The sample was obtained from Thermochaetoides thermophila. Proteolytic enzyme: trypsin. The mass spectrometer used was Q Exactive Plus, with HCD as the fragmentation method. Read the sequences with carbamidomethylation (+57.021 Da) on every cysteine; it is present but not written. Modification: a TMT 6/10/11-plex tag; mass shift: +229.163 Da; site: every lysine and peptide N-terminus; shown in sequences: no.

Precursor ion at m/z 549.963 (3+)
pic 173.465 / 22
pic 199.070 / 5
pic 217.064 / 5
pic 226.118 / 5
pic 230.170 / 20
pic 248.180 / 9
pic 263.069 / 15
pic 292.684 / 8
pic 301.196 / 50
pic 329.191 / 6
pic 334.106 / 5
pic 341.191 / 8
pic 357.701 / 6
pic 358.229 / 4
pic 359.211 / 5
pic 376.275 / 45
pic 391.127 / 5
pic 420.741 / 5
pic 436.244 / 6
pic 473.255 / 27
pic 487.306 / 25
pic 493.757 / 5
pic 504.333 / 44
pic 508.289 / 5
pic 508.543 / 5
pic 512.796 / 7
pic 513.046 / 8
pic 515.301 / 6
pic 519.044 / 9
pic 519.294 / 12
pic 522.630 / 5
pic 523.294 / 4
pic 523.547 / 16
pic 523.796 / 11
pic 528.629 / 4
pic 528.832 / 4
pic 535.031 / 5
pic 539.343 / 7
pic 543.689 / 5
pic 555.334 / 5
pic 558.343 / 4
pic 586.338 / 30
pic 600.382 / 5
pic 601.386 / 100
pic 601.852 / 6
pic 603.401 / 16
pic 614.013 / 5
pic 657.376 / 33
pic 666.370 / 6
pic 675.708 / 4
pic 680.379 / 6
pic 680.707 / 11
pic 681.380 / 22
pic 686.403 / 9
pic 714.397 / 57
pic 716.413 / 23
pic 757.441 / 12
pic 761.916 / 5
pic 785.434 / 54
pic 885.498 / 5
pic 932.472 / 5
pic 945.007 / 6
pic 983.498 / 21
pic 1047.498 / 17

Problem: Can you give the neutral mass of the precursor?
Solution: Using (m/z − 1.00728) × 3, the mass is 1646.867 Da.

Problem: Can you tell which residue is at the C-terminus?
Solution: Lysine, symbol K.

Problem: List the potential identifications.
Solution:
1. QDIAGAM[Oxidation]DPQK	0.99

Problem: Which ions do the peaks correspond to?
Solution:
376.275 → y(1)
504.333 → y(2)
601.386 → y(3)
301.196 → y(3)^2+
716.413 → y(4)
358.229 → b(1)
473.255 → b(2)
586.338 → b(3)
657.376 → b(4)
714.397 → b(5)
785.434 → b(6)
932.472 → b(7)
1047.498 → b(8)
487.306 → y(2)-17
292.684 → y(3)-17^2+
983.498 → b(8)-64
558.343 → a(3)
686.403 → a(5)
757.441 → a(6)
528.629 → precursor-64^3+
226.118 → int PQ
263.069 → int M[Oxidation]D
334.106 → int AM[Oxidation]D
391.127 → int GAM[Oxidation]D
230.170 → tag ion